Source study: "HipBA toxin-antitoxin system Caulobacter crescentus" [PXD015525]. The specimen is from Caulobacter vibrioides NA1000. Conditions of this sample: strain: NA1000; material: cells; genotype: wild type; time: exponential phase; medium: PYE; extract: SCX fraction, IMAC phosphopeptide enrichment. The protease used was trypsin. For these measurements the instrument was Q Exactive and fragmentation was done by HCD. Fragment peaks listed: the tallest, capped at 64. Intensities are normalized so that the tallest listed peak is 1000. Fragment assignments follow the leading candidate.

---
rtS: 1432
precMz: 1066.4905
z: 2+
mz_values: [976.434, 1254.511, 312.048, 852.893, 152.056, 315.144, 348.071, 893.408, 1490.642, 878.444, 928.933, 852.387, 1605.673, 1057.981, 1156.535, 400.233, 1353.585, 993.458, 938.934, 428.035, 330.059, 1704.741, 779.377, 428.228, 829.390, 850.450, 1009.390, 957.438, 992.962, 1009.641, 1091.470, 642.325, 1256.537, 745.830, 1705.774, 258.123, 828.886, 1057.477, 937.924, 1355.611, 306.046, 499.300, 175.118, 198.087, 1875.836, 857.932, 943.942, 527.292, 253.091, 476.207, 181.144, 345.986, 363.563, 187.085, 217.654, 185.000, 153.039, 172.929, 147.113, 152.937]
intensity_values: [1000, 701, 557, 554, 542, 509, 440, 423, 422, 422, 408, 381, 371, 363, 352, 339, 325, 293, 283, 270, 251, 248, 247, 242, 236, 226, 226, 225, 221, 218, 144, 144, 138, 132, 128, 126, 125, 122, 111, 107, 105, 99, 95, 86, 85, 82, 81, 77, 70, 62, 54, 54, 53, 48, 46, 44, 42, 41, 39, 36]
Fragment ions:
476.207 y5
976.434 y10
1091.470 y11 +D
1254.511 y12 +Y
1353.585 y13 +V
1490.642 y14 +H
745.830 y14 2+
1605.673 y15 +D
1704.741 y16 +V
852.893 y16 2+
937.924 y18 2+ +GL
258.123 b2 +AW
315.144 b3 +G
428.228 b4 +L
527.292 b5 +V
642.325 b6 +D
779.377 b7 +H
878.444 b8 +V
1156.535 b10 +YD
828.886 b15 2+
893.408 b16 2+ +E
928.933 b17 2+ +A
957.438 b18 2+ +G
992.962 b19 2+ +A
400.233 a4
499.300 a5
850.450 a8
1057.477 precursor-H2O 2+
1057.981 precursor-NH3 2+
253.091 DH internal
829.390 b15 2+ isotope
993.458 b19 2+ isotope
Top candidate: AWGLVDHVYDSRDAAEAGAE [99%]
PTMs: none
Elemental formula: C92H134N26O33
Calculated mass: 2130.9607 Da
Error: +2.7 ppm
Source protein: ATP-dependent Clp protease proteolytic subunit (clpP, B8GX16)
Location: 190-209
Taxon: Caulobacter vibrioides
Measured neutral mass: 2130.966 Da
Residues whose order the peaks leave open: A1-W2, S11-A15